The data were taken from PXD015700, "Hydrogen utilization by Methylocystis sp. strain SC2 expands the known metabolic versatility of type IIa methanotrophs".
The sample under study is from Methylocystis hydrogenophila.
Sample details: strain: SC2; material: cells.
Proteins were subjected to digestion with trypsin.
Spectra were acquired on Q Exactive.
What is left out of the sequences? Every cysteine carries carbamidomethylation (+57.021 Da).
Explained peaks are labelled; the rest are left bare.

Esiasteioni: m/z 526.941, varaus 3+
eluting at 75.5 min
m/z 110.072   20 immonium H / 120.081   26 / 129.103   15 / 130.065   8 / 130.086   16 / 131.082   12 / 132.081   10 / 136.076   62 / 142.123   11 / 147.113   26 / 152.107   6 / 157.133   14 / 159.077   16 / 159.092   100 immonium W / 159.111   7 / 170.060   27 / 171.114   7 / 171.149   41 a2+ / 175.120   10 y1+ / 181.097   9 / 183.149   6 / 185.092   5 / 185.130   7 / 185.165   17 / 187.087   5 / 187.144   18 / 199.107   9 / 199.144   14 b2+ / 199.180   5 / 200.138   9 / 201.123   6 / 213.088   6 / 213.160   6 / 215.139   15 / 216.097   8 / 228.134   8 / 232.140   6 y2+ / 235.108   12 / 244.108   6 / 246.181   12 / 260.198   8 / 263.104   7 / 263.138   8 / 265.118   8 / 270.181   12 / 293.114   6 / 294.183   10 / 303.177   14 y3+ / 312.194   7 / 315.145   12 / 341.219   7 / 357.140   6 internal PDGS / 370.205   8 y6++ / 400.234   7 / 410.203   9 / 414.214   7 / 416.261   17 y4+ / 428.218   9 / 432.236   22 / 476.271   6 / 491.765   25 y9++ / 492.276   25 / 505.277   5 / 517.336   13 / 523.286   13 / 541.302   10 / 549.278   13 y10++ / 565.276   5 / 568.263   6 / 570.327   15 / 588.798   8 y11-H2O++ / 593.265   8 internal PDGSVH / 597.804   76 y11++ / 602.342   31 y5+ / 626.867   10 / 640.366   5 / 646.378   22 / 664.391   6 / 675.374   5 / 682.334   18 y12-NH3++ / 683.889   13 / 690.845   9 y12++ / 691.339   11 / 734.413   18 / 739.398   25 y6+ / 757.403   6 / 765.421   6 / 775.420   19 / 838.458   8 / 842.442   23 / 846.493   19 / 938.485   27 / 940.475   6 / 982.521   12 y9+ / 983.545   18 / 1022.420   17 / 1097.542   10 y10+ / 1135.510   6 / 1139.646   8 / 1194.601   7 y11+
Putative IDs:
1. VVWPDGSVHWIAGR, 99%
Modified residues: none
Formula: C74H107N21O18
Calculated mass: 1577.8103 Da
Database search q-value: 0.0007
Measured neutral mass: 1577.801 Da
Order not fixed by the main ion series: G6-V8